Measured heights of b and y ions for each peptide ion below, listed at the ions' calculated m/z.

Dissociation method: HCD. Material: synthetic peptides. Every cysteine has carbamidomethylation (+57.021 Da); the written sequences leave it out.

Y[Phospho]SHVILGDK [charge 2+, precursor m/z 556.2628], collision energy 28
147.113 = 47% (y1)
262.140 = 21% (y2)
319.161 = 58% (y3)
331.069 = 4% (b2)
391.232 = 100% (y7^2+)
432.245 = 58% (y4)
434.748 = 32% (y8^2+)
468.128 = 59% (b3)
545.329 = 69% (y5)
567.196 = 70% (b4)
644.398 = 51% (y6)
680.280 = 66% (b5)
781.457 = 16% (y7)
793.364 = 41% (b6)
850.386 = 15% (b7)
868.489 = 2% (y8)
965.413 = 52% (b8)

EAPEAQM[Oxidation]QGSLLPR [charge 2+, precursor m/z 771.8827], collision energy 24
272.172 = 21% (y2)
298.140 = 3% (b3)
385.256 = 8% (y3)
427.182 = 1% (b4)
498.219 = 2% (b5)
498.340 = 2% (y4)
558.795 = 3% (y10^2+)
585.372 = 2% (y5)
626.278 = 1% (b6)
642.393 = 5% (y6)
671.843 = 100% (y12^2+)
707.361 = 2% (y13^2+)
770.452 = 4% (y7)
773.313 = 1% (b7)
917.487 = 7% (y8)
1045.546 = 6% (y9)
1116.583 = 4% (y10)
1158.510 = 1% (b11)
1245.626 = 1% (y11)
1271.594 = 4% (b12)
1342.678 = 1% (y12)

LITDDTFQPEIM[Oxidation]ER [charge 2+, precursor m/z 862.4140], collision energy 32
175.119 = 23% (y1)
227.175 = 26% (b2)
304.162 = 5% (y2)
328.223 = 5% (b3)
443.250 = 2% (b4)
451.197 = 9% (y3)
564.281 = 9% (y4)
659.325 = 5% (b6)
693.324 = 7% (y5)
790.376 = 100% (y6)
806.393 = 5% (b7)
918.435 = 28% (y7)
1065.503 = 21% (y8)
1166.551 = 9% (y9)
1281.578 = 7% (y10)
1396.605 = 9% (y11)
1497.653 = 16% (y12)

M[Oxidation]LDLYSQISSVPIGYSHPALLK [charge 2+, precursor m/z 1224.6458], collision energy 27
260.197 = 1% (y2)
261.127 = 5% (b2)
373.281 = 2% (y3)
376.154 = 9% (b3)
444.318 = 1% (y4)
489.238 = 11% (b4)
541.371 = 18% (y5)
652.301 = 11% (b5)
678.430 = 3% (y6)
739.333 = 4% (b6)
765.462 = 5% (y7)
867.392 = 9% (b7)
898.999 = 2% (y17^2+)
928.525 = 2% (y8)
980.476 = 17% (b8)
985.547 = 11% (y9)
1037.073 = 4% (y19^2+)
1067.508 = 6% (b9)
1094.586 = 3% (y20^2+)
1095.051 = 2% (b20^2+)
1154.540 = 3% (b10)
1195.683 = 100% (y11)
1253.608 = 6% (b11)
1294.752 = 11% (y12)
1381.784 = 11% (y13)
1468.816 = 35% (y14)
1581.900 = 13% (y15)
1709.958 = 5% (y16)
1796.990 = 11% (y17)
1907.921 = 2% (b17)
1960.054 = 4% (y18)

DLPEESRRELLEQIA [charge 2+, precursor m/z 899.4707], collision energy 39
203.139 = 15% (y2)
229.118 = 10% (b2)
326.171 = 6% (b3)
331.198 = 2% (y3)
455.214 = 1% (b4)
492.249 = 5% (b8^2+)
556.770 = 13% (b9^2+)
564.330 = 4% (y9^2+)
607.846 = 28% (y10^2+)
613.312 = 7% (b10^2+)
669.854 = 7% (b11^2+)
672.367 = 21% (y11^2+)
734.376 = 25% (b12^2+)
736.889 = 2% (y12^2+)
785.415 = 32% (y13^2+)
798.405 = 15% (b13^2+)
827.389 = 3% (b7)
841.957 = 100% (y14^2+)
854.947 = 3% (b14^2+)
971.552 = 8% (y8)
983.490 = 2% (b8)

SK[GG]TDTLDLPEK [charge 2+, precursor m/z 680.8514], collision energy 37
147.113 = 15% (y1)
276.155 = 13% (y2)
330.177 = 18% (b2)
373.208 = 100% (y3)
431.225 = 8% (b3)
486.292 = 28% (y4)
601.319 = 9% (y5)
637.335 = 1% (y10^2+)
647.299 = 1% (b5)
714.403 = 6% (y6)
760.384 = 1% (b6)
815.451 = 10% (y7)
875.411 = 3% (b7)
930.478 = 12% (y8)
988.495 = 2% (b8)
1031.526 = 28% (y9)

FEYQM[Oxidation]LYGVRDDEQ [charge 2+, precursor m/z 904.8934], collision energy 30
147.076 = 33% (y1)
277.118 = 72% (b2)
440.182 = 18% (b3)
568.240 = 11% (b4)
662.274 = 48% (y5)
715.276 = 11% (b5)
761.342 = 18% (y6)
818.364 = 100% (y7)
828.360 = 7% (b6)
981.427 = 91% (y8)
1094.511 = 53% (y9)
1241.547 = 35% (y10)
1303.614 = 5% (b10)
1369.605 = 9% (y11)
1532.669 = 6% (y12)
1533.668 = 9% (b12)

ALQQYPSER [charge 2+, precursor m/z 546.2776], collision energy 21
175.119 = 3% (y1)
185.128 = 25% (b2)
244.627 = 1% (y4^2+)
304.162 = 1% (y2)
313.187 = 31% (b3)
326.158 = 2% (y5^2+)
391.194 = 6% (y3)
441.246 = 20% (b4)
454.217 = 87% (y7^2+)
488.246 = 100% (y4)
510.759 = 12% (y8^2+)
604.309 = 29% (b5)
651.310 = 57% (y5)
701.362 = 1% (b6)
779.368 = 64% (y6)
907.427 = 29% (y7)